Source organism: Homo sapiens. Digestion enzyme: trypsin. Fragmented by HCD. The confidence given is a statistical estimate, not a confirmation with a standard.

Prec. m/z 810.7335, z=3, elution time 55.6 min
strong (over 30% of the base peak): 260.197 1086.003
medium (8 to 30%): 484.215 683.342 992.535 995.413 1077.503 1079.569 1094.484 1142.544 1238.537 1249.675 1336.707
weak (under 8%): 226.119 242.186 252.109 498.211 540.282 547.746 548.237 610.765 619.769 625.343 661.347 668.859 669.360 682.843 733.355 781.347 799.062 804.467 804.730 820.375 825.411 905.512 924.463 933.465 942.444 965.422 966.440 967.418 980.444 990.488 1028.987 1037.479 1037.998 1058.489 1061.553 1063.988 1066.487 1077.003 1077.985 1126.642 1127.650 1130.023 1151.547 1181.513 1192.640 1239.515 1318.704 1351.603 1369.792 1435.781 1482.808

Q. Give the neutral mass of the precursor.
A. First m/z − 1.00728, then × 3: 2429.179 Da.

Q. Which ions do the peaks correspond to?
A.
260.197  y2
804.467  y7
905.512  y8
992.535  y9
1079.569  y10
540.282  y10(2+)
1192.640  y11
1249.675  y12
625.343  y12(2+)
1336.707  y13
668.859  y13(2+)
1435.781  y14
995.413  b8
498.211  b8(2+)
1094.484  b9
547.746  b9(2+)
1181.513  b10
1238.537  b11
619.769  b11(2+)
942.444  b17(2+)
1086.003  b20(2+)
1142.544  b21(2+)
242.186  y2-18
1061.553  y10-18
1318.704  y13-18
933.465  y17-17(2+)
610.765  b11-18(2+)
1077.003  b20-18(2+)
967.418  a8
1066.487  a9
804.730  precursor-18(3+)
669.360  y13(2+) 13C
1077.503  b20-18(2+) 13C

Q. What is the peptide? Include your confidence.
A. SSC(+57.02)GRNFWVSGLSSTTRATDLK
Assignment confidence: 0.99
Other candidates: nothing close

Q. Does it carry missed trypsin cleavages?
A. 2, C-terminal to R5 and R17.

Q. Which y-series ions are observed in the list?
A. y2, y7, y8, y9, y10, y11, y12, y13 and y14.

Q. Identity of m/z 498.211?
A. The peak at m/z 498.211 is assigned to b8(2+), which represents the first 8 residues (SSCGRNFW), charge 2+.